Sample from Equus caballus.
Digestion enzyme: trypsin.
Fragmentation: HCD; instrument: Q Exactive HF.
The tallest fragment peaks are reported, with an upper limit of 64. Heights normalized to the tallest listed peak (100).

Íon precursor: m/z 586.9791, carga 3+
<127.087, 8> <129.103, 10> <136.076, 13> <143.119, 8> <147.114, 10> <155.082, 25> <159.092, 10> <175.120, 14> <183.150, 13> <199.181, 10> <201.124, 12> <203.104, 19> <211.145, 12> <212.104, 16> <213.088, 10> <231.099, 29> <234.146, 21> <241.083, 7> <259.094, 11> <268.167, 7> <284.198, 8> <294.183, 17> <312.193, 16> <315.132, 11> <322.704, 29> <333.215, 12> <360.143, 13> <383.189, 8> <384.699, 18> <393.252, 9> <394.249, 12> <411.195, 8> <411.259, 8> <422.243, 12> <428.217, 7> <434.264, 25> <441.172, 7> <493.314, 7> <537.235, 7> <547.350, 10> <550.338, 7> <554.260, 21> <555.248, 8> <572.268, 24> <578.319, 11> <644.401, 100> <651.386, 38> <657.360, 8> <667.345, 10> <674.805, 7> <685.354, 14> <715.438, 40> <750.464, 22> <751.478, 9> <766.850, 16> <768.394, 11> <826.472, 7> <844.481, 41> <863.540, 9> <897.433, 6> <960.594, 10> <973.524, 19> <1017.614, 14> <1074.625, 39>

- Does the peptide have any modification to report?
  None.

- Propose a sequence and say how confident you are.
  QADLSGITEEAPLTVSK
Posterior probability: 99%
Other candidates: none found

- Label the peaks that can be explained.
  129.103: y1-18; 147.114: y1; 183.150: internal PL-28; 201.124: internal LS; 203.104: internal TE-28; 211.145: internal PL; 213.088: internal TE-18; 231.099: internal TE; 234.146: y2; 241.083: internal EE-18; 259.094: internal EE; 294.183: internal PLT-18; 312.193: internal PLT; 315.132: b3; 322.704: y6^2+; 333.215: y3; 360.143: internal TEE; 411.259: internal PLTV; 428.217: b4; 434.264: y4; 547.350: y5; 554.260: b6-18; 555.248: b6-17; 572.268: b6; 644.401: y6; 657.360: y13-18^2+; 667.345: b7-18; 685.354: b7; 715.438: y7; 768.394: b8-18; 826.472: y8-18; 844.481: y8; 897.433: b9-18; 973.524: y9

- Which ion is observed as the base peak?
  Assignment for m/z 644.401: y6, i.e. the last 6 residues (PLTVSK), charge 1+.